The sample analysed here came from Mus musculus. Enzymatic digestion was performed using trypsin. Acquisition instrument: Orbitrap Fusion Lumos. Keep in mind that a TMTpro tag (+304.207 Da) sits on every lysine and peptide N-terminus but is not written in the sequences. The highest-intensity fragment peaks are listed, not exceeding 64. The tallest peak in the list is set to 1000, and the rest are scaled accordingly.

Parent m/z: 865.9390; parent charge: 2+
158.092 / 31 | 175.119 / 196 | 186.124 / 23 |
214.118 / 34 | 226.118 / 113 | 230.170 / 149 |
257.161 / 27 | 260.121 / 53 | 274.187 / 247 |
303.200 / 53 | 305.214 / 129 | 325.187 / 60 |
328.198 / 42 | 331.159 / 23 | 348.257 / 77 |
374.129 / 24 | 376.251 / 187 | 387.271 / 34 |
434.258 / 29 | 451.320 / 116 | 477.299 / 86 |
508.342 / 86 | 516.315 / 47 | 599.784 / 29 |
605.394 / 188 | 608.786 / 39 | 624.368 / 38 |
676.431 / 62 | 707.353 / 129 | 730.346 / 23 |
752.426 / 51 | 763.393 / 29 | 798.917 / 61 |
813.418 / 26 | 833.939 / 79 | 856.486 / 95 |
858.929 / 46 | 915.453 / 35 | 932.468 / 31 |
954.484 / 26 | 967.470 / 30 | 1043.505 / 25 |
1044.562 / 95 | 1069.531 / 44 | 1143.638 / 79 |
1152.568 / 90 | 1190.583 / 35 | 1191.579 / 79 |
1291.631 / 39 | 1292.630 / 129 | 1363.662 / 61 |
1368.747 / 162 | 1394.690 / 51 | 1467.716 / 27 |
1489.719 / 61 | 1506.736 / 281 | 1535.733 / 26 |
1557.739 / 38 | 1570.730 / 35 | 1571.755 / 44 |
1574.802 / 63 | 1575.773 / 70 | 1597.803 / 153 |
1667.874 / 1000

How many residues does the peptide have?
Number of residues: 12.

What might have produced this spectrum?
ATFQDSNM[+15.9949]LEVR
Probability correct: 99%

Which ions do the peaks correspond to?
175.12 [y1], 274.19 [y2], 516.32 [y4], 376.25 [b1], 477.30 [b2], 624.37 [b3], 752.43 [b4], 954.48 [b6], 158.09 [y1-NH3], 257.16 [y2-NH3], 915.45 [y8-CH4SO], 1043.51 [y9-CH4SO], 1190.58 [y10-CH4SO], 1291.63 [y11-CH4SO], 348.26 [a1], 833.94 [precursor-CH4SO(2+)], 305.21 [whole tag]

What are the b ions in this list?
b1, b2, b3, b4 and b6.